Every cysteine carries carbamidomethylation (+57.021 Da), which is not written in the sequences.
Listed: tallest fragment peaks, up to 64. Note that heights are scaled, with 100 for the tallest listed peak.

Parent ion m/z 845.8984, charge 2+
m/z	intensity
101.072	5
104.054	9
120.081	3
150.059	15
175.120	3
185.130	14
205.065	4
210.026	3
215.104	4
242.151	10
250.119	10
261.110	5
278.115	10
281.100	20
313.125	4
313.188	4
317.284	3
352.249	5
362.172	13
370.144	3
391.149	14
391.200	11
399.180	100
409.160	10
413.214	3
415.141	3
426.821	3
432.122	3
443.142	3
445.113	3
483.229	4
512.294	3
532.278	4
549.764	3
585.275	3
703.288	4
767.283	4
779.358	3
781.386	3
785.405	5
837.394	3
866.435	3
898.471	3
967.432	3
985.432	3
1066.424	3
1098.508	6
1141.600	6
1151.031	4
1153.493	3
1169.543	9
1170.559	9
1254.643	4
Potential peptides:
* NYISQYSEIAIQMM (prob. 0.99)
Mods: none | Molecular formula: C74H115N17O24S2 | Precursor mass error: +4.7 ppm | Intensity explained: 32% | Bonds covered: 8 of 13 | Protein match: Prosaposin (PSAP, P07602) | Peptide ends: one end was not made by the enzyme
Ion assignments:
- 101.072: immonium Q
- 104.054: immonium M
- 150.059: y_1
- 250.119: a_2
- 278.115: b_2
- 281.100: y_2
- 313.188: internal AIQ
- 391.149: y_3-H2O
- 391.200: b_3
- 409.160: y_3
- 985.432: b_8
- 1098.508: b_9
- 1169.543: b_10

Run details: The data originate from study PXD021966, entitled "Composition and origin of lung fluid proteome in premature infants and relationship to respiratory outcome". Taxonomy: Homo sapiens. Sample conditions: material: tracheal aspirate; clinical group: intubated premature infant with lung injury. The digesting enzyme was trypsin. Note that the data were acquired on Q Exactive with HCD fragmentation.